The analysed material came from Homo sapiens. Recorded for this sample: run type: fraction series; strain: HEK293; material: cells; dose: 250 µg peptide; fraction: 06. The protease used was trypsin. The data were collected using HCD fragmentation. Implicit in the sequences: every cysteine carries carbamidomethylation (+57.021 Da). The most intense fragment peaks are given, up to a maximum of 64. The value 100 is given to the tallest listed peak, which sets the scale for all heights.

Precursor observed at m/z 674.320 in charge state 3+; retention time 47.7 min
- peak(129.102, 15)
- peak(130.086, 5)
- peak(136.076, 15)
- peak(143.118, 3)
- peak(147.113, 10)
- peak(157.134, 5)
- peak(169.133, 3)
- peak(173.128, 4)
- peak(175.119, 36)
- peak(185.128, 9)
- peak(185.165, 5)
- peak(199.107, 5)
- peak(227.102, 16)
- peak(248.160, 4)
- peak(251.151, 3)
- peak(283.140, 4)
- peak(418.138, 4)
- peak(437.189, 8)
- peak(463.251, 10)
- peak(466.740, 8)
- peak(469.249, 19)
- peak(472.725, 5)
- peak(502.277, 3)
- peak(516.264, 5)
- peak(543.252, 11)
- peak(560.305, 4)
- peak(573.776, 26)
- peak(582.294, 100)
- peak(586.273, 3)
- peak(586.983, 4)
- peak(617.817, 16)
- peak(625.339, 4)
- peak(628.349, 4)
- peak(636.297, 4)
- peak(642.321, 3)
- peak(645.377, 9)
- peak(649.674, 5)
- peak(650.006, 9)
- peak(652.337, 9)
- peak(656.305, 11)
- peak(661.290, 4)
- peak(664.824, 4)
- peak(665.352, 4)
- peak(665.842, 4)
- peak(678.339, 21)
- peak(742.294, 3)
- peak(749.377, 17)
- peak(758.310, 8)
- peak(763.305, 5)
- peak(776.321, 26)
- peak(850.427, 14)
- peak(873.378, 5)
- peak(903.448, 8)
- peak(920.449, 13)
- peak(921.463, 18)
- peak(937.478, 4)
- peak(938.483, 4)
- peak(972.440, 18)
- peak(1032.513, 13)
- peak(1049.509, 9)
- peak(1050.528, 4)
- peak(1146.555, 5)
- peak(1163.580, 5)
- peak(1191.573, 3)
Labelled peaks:
y1-H2O	129.102
y1-NH3	130.086
Y immonium	136.076
y1	147.113
y2	248.160
b8²⁺	437.189
y5	463.251
y11-H2O²⁺	516.264
b11²⁺	586.273
b6	661.290
y7	678.339
y8	749.377
b7-H2O	758.310
b7	776.321
y9	850.427
b8	873.378
y10-H2O	903.448
y10	921.463
b9	972.440
y11	1049.509
Possible sequences:
1) TGYHTTDPVQATASQGSATK	very strong
Formula: C84H133N25O33
Monoisotopic mass: 2019.9498 Da
Explained intensity: 34%
Bonds covered: 11 of 19